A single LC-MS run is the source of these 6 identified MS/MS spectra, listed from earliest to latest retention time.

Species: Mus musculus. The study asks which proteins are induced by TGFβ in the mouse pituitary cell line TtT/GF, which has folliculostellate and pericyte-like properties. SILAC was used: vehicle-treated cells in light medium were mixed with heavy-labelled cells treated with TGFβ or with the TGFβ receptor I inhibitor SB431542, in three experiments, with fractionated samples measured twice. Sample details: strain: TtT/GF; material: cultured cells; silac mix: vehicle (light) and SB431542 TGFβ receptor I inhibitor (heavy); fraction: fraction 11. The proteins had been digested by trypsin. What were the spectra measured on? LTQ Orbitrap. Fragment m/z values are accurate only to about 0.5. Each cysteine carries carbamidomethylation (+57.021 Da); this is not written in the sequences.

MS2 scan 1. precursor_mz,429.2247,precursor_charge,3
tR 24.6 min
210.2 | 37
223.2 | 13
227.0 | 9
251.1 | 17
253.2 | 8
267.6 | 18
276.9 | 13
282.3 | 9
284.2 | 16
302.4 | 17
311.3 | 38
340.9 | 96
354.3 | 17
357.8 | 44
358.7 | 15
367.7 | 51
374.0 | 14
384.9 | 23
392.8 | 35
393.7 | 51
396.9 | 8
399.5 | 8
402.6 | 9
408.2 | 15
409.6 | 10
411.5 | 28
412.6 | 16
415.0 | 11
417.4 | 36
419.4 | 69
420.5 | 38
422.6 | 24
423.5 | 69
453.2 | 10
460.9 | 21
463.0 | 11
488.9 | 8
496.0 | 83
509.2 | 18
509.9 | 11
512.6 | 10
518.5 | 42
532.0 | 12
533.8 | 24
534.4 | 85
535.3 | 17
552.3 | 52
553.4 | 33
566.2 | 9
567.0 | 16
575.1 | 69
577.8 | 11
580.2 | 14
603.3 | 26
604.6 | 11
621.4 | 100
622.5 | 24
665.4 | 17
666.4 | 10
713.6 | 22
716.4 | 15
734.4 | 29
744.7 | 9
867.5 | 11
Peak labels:
| m/z | ion |
|---|---|
| 282.3 | y2 +TR[+6.0201] |
| 419.4 | y3 +H |
| 210.2 | y3^2 |
| 534.4 | y4 +D |
| 621.4 | y5 +S |
| 311.3 | y5^2 |
| 734.4 | y6 +L |
| 367.7 | y6^2 |
| 417.4 | y7^2 +V |
| 460.9 | y8^2 +S |
| 518.5 | y9^2 +D |
| 575.1 | y10^2 +L |
| 251.1 | b2 +HL |
| 453.2 | b4 +DS |
| 552.3 | b5 +V |
| 276.9 | b5^2 |
| 665.4 | b6 +L |
| 867.5 | b8 +SD |
| 223.2 | a2 |
| 423.5 | p-18^3 |
| 535.3 | y4 isotope |
| 622.5 | y5 isotope |
Candidates:
#1 HLDSVLSDHTR[+6.0201] (very strong)

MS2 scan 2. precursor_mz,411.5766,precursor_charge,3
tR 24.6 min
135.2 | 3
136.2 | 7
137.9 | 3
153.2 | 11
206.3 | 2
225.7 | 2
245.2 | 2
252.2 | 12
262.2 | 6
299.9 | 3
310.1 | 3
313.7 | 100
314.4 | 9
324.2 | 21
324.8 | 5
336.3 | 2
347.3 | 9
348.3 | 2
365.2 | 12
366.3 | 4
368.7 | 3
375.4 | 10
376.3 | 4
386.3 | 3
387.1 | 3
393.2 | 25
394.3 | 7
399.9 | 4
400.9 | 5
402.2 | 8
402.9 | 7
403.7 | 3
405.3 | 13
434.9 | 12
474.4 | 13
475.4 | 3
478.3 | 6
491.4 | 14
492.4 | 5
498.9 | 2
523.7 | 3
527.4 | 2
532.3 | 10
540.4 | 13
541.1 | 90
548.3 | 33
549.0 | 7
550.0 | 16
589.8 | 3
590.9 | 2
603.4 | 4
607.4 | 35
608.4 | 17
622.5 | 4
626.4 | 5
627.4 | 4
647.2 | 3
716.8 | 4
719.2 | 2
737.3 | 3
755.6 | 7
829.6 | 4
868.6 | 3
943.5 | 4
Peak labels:
| m/z | ion |
|---|---|
| 153.2 | y1 +K[+6.0201] |
| 527.4 | y4 +R[+6.0201]PD |
| 626.4 | y5 +V |
| 313.7 | y5^2 |
| 755.6 | y6 +E |
| 491.4 | y8^2 +LI |
| 548.3 | y9^2 +N |
| 252.2 | b2 +HN |
| 478.3 | b4 +LI |
| 607.4 | b5 +E |
| 541.1 | b9^2 |
| 474.4 | b8-18^2 |
| 347.3 | y3-18 or b3-18 |
| 365.2 | y3 or b3 |
| 434.9 | y7^2 or b7^2 |
| 608.4 | b5 isotope |
Candidates:
#1 HNLIEVR[+6.0201]PDK[+6.0201] (very strong)

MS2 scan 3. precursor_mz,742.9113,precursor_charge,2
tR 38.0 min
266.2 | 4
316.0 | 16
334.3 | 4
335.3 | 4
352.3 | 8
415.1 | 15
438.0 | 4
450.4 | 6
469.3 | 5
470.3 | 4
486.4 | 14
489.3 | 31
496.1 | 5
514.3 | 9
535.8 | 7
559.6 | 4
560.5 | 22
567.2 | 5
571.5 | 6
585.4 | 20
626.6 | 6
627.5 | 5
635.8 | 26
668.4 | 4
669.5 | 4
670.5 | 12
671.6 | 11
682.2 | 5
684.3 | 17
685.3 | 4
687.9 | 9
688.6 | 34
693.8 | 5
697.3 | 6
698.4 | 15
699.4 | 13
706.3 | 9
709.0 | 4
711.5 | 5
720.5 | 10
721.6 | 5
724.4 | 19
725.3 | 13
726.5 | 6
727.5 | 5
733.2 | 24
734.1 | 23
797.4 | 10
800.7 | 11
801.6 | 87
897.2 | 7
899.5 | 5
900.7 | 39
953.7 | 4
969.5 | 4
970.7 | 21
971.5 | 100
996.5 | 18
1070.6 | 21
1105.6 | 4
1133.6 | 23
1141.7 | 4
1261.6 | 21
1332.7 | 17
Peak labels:
| m/z | ion |
|---|---|
| 352.3 | y3 +QAK[+6.0201] |
| 489.3 | y4 +H |
| 560.5 | y5 +A |
| 688.6 | y6 +Q |
| 801.6 | y7 +L |
| 900.7 | y8 +V |
| 971.5 | y9 +A |
| 1070.6 | y10 +V |
| 535.8 | y10^2 |
| 1141.7 | y11 +A |
| 571.5 | y11^2 |
| 635.8 | y12^2 +E |
| 415.1 | b4 |
| 514.3 | b5 +V |
| 585.4 | b6 +A |
| 684.3 | b7 +V |
| 797.4 | b8 +L |
| 996.5 | b10 +QA |
| 1133.6 | b11 +H |
| 1261.6 | b12 +Q |
| 1332.7 | b13 +A |
| 334.3 | y3-18 |
| 670.5 | y6-18 |
| 496.1 | b5-18 |
| 567.2 | b6-18 |
| 316.0 | a3 |
| 1105.6 | a11 |
| 486.4 | y9^2 or a5 |
| 685.3 | b7 isotope |
Candidates:
#1 VDEAVAVLQAHQAK[+6.0201] (very strong)

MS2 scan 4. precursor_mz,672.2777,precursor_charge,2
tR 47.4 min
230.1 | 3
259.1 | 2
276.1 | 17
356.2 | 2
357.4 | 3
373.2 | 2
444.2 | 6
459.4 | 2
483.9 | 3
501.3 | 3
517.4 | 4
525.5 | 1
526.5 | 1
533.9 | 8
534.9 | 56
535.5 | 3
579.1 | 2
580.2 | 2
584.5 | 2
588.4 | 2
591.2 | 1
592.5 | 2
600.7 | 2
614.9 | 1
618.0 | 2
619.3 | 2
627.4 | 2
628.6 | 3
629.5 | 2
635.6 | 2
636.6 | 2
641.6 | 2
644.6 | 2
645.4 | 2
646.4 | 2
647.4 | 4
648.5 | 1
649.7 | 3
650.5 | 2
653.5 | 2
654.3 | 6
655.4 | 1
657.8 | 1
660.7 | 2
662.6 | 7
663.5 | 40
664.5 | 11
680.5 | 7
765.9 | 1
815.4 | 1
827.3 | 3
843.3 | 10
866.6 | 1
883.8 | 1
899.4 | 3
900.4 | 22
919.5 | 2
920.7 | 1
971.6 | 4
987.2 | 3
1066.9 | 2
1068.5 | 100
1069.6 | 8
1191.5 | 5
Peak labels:
| m/z | ion |
|---|---|
| 357.4 | y3 +GFK[+6.0201] |
| 517.4 | y4 +C |
| 680.5 | y5 +Y |
| 843.3 | y6 +Y |
| 900.4 | y7 +G |
| 971.6 | y8 +A |
| 1068.5 | y9 +P |
| 534.9 | y9^2 |
| 592.5 | y10^2 +D |
| 276.1 | b2 +CD |
| 373.2 | b3 +P |
| 444.2 | b4 +A |
| 501.3 | b5 +G |
| 827.3 | b7 +YY |
| 987.2 | b8 +C |
| 1191.5 | b10 +GF |
| 663.5 | p-18^2 |
| 1069.6 | y9 isotope |
Candidates:
#1 CDPAGYYCGFK[+6.0201] (very strong)

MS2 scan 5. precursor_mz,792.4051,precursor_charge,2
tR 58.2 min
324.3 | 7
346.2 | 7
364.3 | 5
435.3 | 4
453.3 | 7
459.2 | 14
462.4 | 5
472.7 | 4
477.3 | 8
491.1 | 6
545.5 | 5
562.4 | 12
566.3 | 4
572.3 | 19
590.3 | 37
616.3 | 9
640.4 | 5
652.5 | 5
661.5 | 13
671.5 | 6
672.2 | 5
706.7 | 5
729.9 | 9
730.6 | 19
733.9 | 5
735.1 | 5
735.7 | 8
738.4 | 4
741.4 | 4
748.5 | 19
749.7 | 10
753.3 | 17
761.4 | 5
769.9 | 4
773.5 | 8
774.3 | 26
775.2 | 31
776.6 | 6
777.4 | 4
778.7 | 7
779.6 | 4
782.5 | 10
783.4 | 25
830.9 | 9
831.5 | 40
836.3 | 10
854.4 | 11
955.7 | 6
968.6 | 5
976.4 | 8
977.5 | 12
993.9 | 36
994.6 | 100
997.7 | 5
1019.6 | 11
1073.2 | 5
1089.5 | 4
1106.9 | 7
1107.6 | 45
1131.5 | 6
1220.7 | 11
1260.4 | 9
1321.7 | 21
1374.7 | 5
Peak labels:
| m/z | ion |
|---|---|
| 324.3 | y3 +NGK[+6.0201] |
| 453.3 | y4 +E |
| 616.3 | y5 +Y |
| 730.6 | y6 +N |
| 831.5 | y7 +T |
| 994.6 | y8 +Y |
| 1107.6 | y9 +I |
| 1220.7 | y10 +L |
| 1321.7 | y11 +T |
| 661.5 | y11^2 |
| 364.3 | b3 +YVT |
| 477.3 | b4 +L |
| 590.3 | b5 +I |
| 753.3 | b6 +Y |
| 854.4 | b7 +T |
| 968.6 | b8 +N |
| 1131.5 | b9 +Y |
| 1260.4 | b10 +E |
| 1374.7 | b11 +N |
| 435.3 | y4-18 |
| 976.4 | y8-18 |
| 977.5 | y8-17 |
| 1089.5 | y9-18 |
| 346.2 | b3-18 |
| 459.2 | b4-18 |
| 572.3 | b5-18 |
| 836.3 | b7-18 |
| 562.4 | a5 |
| 783.4 | p-18^2 |
Candidates:
#1 YVTLIYTNYENGK[+6.0201] (very strong)

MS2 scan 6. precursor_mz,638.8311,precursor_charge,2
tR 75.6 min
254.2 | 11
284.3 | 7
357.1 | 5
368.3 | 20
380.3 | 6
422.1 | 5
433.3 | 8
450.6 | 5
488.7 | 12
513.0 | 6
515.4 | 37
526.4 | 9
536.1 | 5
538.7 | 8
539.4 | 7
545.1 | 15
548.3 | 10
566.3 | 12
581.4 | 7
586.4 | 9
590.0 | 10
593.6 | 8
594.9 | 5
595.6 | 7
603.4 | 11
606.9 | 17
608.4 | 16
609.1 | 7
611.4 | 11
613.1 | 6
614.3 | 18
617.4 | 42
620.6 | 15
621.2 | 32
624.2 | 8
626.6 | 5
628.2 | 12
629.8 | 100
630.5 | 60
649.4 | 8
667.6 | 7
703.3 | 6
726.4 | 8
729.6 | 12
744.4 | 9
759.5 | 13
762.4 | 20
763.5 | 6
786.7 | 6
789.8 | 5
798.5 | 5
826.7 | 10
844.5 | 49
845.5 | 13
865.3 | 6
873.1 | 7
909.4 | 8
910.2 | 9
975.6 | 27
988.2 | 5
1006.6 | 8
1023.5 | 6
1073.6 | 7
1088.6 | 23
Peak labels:
| m/z | ion |
|---|---|
| 254.2 | y2 +TK[+6.0201] |
| 368.3 | y3 +N |
| 515.4 | y4 +F |
| 729.6 | y6 +TL |
| 844.5 | y7 +D |
| 975.6 | y8 +M |
| 1088.6 | y9 +L |
| 595.6 | y10^2 +T |
| 433.3 | b4 |
| 548.3 | b5 +D |
| 649.4 | b6 +T |
| 762.4 | b7 +L |
| 909.4 | b8 +F |
| 1023.5 | b9 +N |
| 611.4 | y5-17 |
| 586.4 | y10-18^2 |
| 284.3 | b3-18 |
| 744.4 | b7-18 |
| 1006.6 | b9-17 |
| 629.8 | p-18^2 |
| 763.5 | b7 isotope |
| 845.5 | y7 isotope |
Candidates:
#1 STLMDTLFNTK[+6.0201] (very strong)